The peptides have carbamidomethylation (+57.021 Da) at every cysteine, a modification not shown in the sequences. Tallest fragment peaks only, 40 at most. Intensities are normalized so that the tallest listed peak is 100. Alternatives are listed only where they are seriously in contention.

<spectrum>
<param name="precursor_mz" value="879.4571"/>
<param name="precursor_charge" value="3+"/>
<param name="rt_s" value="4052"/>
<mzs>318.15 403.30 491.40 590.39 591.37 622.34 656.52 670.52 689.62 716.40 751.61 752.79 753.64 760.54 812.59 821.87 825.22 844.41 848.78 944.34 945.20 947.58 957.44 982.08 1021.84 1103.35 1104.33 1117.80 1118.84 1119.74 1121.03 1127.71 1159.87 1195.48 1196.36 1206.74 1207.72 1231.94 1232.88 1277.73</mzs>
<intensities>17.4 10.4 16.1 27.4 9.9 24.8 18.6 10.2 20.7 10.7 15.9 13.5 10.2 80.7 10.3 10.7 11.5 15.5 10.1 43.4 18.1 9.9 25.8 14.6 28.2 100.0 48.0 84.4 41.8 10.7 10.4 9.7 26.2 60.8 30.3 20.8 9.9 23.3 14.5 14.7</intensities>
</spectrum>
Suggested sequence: SYENQKPPFDAKNPFLAVVTTNR
Match probability: 90%
Modified residues: none; Formula: C119H182N32O36; Precursor mass error: +3.8 ppm; Share of listed intensity explained: 46%; Backbone bonds with an ion: 10 of 22; Source protein: Cytochrome p450 oxidoreductase (POR, A0AC11CHD9); Precursor neutral mass: 2635.349 Da; Order not shown by the fragments: S1-Q5, P7-D10, K12-N13, P14-L16, T20-N22
Peak labels: 1117.80 y10, 760.54 y7, 944.34 y17^2+, 1118.84 y10 iso1, 590.39 y5, 622.34 b5, 1231.94 b22^2+ or y11, 1206.74 b10, 689.62 y6, 491.40 y4, 751.61 b13-H2O^2+, 1277.73 b11, 821.87 b22^3+, 716.40 y13^2+ or b19^3+, 1207.72 b10 iso1, 591.37 y5 iso1

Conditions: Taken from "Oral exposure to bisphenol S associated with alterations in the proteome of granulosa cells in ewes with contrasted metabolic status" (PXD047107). Organism: Ovis aries. The sample: strain: Ile-de-France; material: granulosa cells from preovulatory follicles; fraction: gel band 1. Digested with trypsin. The instrument used was LTQ Orbitrap Velos. The fragment scans are low resolution (about ±0.5 m/z).